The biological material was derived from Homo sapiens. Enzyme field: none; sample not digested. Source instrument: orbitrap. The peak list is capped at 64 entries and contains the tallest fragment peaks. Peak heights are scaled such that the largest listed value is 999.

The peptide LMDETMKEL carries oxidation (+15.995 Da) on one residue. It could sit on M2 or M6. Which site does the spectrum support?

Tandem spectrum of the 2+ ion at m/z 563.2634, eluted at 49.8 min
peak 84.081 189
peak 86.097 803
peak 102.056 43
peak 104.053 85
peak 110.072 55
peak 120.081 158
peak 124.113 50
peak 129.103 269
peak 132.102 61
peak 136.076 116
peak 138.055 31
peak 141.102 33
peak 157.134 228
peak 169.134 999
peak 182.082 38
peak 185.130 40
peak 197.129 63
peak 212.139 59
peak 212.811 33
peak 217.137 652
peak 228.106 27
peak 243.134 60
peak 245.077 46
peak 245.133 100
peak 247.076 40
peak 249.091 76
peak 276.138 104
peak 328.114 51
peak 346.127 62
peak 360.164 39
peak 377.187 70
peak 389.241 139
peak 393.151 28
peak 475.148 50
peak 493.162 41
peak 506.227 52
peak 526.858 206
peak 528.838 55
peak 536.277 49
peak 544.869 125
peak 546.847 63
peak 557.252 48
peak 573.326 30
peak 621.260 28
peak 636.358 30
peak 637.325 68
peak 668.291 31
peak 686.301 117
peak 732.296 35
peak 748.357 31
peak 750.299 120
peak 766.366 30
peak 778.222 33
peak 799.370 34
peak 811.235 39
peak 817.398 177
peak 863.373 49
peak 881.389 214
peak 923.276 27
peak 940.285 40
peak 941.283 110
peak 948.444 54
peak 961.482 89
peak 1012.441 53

The peptide is LMDETM(ox)KEL; the site is M6. The fragment evidence, b(2) at 245.133, y(5) at 637.325 and y(7) at 881.389, agrees with M6 but not with M2.

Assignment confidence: 99%
Ion assignments:
| m/z | ion |
|---|---|
| 132.10 | y(1) |
| 389.24 | y(3) |
| 536.28 | y(4) |
| 637.33 | y(5) |
| 766.37 | y(6) |
| 881.39 | y(7) |
| 1012.44 | y(8) |
| 245.13 | b(2) |
| 360.16 | b(3) |
| 243.13 | y(2)-H2O |
| 573.33 | y(5)-CH4SO |
| 748.36 | y(6)-H2O |
| 817.40 | y(7)-CH4SO |
| 948.44 | y(8)-CH4SO |
| 217.14 | a(2) |
| 328.11 | int DET-H2O |
| 346.13 | int DET |
| 377.19 | int TM(ox)K |
| 493.16 | int DETM(ox) |
| 506.23 | int ETM(ox)K |
| 84.08 | imm K-NH3 |
| 86.10 | imm L/I |
| 102.06 | imm E |
| 104.05 | imm M |